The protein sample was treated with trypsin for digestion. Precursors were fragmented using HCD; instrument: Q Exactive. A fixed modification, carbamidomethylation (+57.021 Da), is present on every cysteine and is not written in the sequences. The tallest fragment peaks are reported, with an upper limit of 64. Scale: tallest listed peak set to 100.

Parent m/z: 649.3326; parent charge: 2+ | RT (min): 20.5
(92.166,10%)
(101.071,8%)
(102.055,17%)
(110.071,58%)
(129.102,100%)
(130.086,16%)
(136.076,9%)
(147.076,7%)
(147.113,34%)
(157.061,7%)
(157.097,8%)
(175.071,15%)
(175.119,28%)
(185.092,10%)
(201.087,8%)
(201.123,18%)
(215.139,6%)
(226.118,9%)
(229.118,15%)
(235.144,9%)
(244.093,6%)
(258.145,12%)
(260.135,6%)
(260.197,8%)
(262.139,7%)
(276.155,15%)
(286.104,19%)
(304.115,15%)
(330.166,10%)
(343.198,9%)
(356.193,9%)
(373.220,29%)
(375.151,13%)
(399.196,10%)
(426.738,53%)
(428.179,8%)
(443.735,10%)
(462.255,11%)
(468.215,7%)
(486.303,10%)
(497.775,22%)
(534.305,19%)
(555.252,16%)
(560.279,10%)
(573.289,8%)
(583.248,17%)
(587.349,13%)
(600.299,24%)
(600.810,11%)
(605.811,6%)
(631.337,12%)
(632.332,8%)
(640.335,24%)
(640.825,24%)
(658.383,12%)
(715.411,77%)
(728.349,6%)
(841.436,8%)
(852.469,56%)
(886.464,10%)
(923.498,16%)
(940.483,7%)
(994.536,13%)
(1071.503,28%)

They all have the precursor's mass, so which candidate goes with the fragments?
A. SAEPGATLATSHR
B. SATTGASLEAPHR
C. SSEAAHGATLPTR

C, i.e. SSEAAHGATLPTR. b and y ions matched in the spectrum: 2 for A, 2 for B and 17 for C.

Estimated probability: 99%
Labelled peaks: 715.411 (y7) | 110.071 (H immonium) | 852.469 (y8) | 426.738 (y8++) | 373.220 (y3) | 175.119 (y1) | 497.775 (y10++) | 286.104 (b3-H2O) | 583.248 (b6) | 102.055 (E immonium) | 923.498 (y9) | 555.252 (a6) | 304.115 (b3) | 175.071 (b2) | 994.536 (y10) | 375.151 (b4) | 587.349 (y5) | 658.383 (y6) | 462.255 (y9++) | 486.303 (y4) | 356.193 (y3-NH3) | 428.179 (b5-H2O) | 201.087 (internal-EA) | 147.076 (a2) | 157.061 (b2-H2O) | 215.139 (internal-TL) | 605.811 (y12++)
Further peaks fit a co-eluting peptide: VKDDIESLHDK, charge 2, m/z 649.84; its peaks: 147.113 (y1) | 262.139 (y2) | 343.198 (b3) | 399.196 (y3) | 841.436 (y7) | 1071.503 (y9)